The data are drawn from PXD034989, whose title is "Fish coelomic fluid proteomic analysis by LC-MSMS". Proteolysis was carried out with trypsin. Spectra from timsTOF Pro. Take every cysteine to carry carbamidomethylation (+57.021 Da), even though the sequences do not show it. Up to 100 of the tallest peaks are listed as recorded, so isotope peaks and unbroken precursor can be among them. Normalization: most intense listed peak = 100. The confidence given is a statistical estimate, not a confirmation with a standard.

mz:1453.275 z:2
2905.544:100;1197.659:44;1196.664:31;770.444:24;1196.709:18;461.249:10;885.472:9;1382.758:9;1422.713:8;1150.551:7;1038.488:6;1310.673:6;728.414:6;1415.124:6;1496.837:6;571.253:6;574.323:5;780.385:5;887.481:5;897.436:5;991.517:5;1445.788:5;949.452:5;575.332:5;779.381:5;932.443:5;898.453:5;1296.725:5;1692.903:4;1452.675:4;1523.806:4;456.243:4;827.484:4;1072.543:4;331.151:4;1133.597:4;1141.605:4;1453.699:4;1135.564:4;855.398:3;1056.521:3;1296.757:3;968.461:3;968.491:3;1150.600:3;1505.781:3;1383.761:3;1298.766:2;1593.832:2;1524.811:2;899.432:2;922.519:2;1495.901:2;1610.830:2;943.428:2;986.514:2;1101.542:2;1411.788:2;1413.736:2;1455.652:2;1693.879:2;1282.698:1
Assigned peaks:
456.243	b5-CH4SO
461.249	y4
574.323	y5
770.444	y7
885.472	y8
897.436	b8
968.461	b9
986.514	y9
1150.600	b11-H2O
1196.664	y11
1197.659	y11 13C
1382.758	y13
1383.761	y13 13C
1505.781	b14-H2O
1523.806	b14
1524.811	b14 13C
1610.830	b15
2905.544	precursor
Putative IDs: {"VTM[Oxidation]TAYITASLLELSVPITDPVITNAR": "good"}
Modifications: oxidation on M3
Share of listed intensity explained: 58%
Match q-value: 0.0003
Measured neutral mass: 2904.535 Da